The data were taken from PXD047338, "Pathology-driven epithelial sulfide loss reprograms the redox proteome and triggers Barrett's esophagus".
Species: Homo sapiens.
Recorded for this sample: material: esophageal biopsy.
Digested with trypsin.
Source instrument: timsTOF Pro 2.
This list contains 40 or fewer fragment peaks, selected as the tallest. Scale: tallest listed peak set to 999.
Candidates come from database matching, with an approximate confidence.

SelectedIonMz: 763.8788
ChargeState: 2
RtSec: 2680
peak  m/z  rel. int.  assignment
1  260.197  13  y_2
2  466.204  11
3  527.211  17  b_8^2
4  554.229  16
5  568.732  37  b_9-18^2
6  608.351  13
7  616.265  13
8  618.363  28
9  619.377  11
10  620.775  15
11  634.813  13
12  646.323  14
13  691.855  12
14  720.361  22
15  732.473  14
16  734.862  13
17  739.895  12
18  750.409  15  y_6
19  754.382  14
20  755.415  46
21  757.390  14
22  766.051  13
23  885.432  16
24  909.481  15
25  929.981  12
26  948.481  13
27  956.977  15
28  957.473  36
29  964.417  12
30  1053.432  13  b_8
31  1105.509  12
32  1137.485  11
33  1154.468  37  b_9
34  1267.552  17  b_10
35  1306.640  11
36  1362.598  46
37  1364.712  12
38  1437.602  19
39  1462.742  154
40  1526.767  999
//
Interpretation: YDNLRDEM(+15.99)TIIK
ID confidence: fairly confident, 90%
Formula: C65H107N17O23S | Precursor error: -1.0 ppm | Species: Homo sapiens | Order not fixed by the main ion series: Y1-D6, E7-M8, I11-K12